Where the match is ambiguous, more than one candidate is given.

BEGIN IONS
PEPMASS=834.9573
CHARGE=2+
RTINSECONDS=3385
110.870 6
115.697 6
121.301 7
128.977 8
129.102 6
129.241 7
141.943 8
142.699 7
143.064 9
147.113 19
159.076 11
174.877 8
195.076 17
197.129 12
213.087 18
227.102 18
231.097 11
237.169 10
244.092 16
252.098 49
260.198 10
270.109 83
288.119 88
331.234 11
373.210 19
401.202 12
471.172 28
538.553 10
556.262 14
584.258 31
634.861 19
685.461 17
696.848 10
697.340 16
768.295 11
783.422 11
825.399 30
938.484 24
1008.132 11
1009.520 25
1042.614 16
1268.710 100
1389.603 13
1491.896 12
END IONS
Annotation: 147.113 = y1 +K, 260.198 = y2 +I, 331.234 = y3 +A, 685.461 = y6 +LQI, 1042.614 = y9 +EDI, 1268.710 = y11 +PE, 634.861 = y11++, 231.097 = b2 +[Acetyl]-ST, 288.119 = b3 +G, 401.202 = b4 +I, 129.102 = y1-H2O, 213.087 = b2-H2O, 270.109 = b3-H2O, 373.210 = a4, 159.076 = internal TG, 227.102 = internal PE, 471.172 = internal PEED, 584.258 = internal PEEDI, 697.340 = internal PEEDIL
ID: [Acetyl]-STGIPEEDILQIAIK
Estimated probability: 85%
Runners-up: nothing close
Chemical formula: C74H125N17O26
Monoisotopic mass: 1667.8982 Da
Precursor mass error: +1.1 ppm
Backbone bonds with an ion: 8 of 14
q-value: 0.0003

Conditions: The biological source of the sample is Prevotella intermedia ATCC 25611 = DSM 20706. Experimental condition: strain: ATCC 25611; medium: brain-heart infusion and tryptic soy broth with hemin, vitamin K and cysteine; time: 24 h growth. Peptides were generated by digestion with trypsin. The peptides were measured on Orbitrap Fusion Lumos.